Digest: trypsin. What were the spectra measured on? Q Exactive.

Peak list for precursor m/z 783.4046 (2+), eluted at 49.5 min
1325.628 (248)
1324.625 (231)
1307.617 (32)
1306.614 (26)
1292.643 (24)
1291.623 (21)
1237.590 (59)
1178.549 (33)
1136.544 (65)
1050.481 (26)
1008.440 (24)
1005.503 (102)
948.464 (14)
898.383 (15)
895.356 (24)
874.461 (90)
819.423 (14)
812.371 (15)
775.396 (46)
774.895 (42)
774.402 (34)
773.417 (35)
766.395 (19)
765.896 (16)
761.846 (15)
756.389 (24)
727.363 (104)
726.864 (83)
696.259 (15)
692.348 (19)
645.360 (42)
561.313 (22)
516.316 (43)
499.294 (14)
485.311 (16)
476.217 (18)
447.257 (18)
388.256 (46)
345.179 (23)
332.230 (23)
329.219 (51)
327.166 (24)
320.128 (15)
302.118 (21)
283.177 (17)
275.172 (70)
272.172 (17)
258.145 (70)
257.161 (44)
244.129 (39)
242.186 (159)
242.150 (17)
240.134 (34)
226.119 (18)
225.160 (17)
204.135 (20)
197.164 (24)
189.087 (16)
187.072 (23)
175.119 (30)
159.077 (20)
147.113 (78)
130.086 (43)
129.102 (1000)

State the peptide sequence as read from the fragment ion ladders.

For the precursor at m/z 783.4046 in charge state 2+, the neutral mass is 1564.795 Da.

In the y series, reading runs from the C-terminus and begins at water plus a proton (19.018):
y1 147.113: +128.095 = K
y2 275.172: +128.059 = Q
y3 388.256: +113.084 = L/I
y4 516.316: +128.060 = Q
y5 645.360: +129.044 = E
y6 773.417: +128.057 = Q
y7 874.461: +101.044 = T
y8 1005.503: +131.042 = M
y9 1136.544: +131.041 = M
y10 1237.590: +101.046 = T
y11 1324.625: +87.035 = S
From: last y ion; to: whole peptide (MH+); difference: 241.18 = maybe K + L/I; order not shown

b ions: N-terminus first, starting mass one proton (1.007):
b2 242.186: +241.179 = maybe K + L/I; order not shown
b3 329.219: +87.033 = S
b5 561.313: +232.094 = maybe M + T; order not shown
b6 692.348: +131.035 = M
b? 1178.549: +486.201 = unidentified residues
Last b ion to MH+ minus water: 369.24 = unidentified residues

Combined: <gap 241.179>STMMTQEQLQK. These steps give only the mass of each gap. Any L could be I.

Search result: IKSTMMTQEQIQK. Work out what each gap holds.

241.179 Da is IK, whose residues add up to 241.179.
Calculated mass 1564.795 Da; observed 1564.795 Da.

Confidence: 0.99
Fragment assignments: y1-H2O+ (129.102), y11+ isotope (1325.628), y11+ (1324.625), b2+ (242.186), y12++ isotope (727.363), y8+ (1005.503), y7+ (874.461), y12++ (726.864), y1+ (147.113), y2+ (275.172), y2-NH3+ (258.145), y9+ (1136.544), y10+ (1237.590), b3+ (329.219), precursor-NH3++ isotope (775.396), y3+ (388.256), y2-H2O+ (257.161), y4+ (516.316), y1-NH3+ (130.086), y5+ (645.360), precursor-NH3++ (774.895), y6+ (773.417), precursor-H2O++ (774.402), b10+ (1178.549), y11-H2O+ isotope (1307.617), y11-H2O+ (1306.614), y6-NH3+ (756.389), b5+ (561.313), internal STM-H2O (302.118), b6+ (692.348), internal QI (242.150), b2-NH3+ (225.160), internal ST (189.087), internal STM (320.128)